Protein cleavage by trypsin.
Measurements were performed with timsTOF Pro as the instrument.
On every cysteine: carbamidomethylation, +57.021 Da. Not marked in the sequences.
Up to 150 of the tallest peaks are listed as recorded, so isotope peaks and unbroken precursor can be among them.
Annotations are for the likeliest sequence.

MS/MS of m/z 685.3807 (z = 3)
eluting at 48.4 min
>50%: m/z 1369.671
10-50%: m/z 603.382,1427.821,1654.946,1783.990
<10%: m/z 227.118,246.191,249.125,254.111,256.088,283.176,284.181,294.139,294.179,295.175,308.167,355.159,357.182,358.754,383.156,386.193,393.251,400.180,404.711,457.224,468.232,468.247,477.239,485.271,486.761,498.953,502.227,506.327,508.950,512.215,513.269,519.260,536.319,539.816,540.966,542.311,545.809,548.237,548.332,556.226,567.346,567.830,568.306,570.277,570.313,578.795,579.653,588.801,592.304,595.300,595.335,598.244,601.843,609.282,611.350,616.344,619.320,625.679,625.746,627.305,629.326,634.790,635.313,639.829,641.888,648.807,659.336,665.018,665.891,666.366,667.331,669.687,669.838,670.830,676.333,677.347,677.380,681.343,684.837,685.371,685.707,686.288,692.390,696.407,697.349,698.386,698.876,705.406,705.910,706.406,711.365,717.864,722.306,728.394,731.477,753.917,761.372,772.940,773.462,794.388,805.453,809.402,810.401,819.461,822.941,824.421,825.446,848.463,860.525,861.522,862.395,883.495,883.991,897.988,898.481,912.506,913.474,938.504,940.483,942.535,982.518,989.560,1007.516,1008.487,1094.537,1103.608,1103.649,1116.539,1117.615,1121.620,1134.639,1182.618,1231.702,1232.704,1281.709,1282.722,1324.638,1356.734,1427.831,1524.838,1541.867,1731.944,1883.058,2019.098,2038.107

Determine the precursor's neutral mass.
2053.120 Da = 3 × (m/z − 1.00728).

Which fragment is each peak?
b3-17 (254.111); y2 (294.179); b4-17 (383.156); y3 (393.251); b4 (400.180); a5 (485.271); y4 (506.327); b5 (513.269); internal PVKNE (568.306); b11-18^2 (588.801); y15^3 (595.335); y5 (603.382); y10^2 (616.344); b6 (627.305); y11^2 (665.891); internal PVKNEE (697.349); y12-18^2 (705.406); y12-18^2 M+1 (705.910); b13-17^2 (717.864); y6 (731.477); y14-17^2 (819.461); b15-17^2 (822.941); y7 (860.525); y7 M+1 (861.522); y15-18^2 (883.495); y15-17^2 (883.991); y8 (989.560); y9 (1103.608); y10 (1231.702); y10 M+1 (1232.704); y12 (1427.821); y13-17 (1524.838); y13 (1541.867); y14 (1654.946); y15 (1783.990); y16 (1883.058)

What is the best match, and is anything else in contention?
GNVELNPVKNEEKPLVFK
Posterior probability: 0.99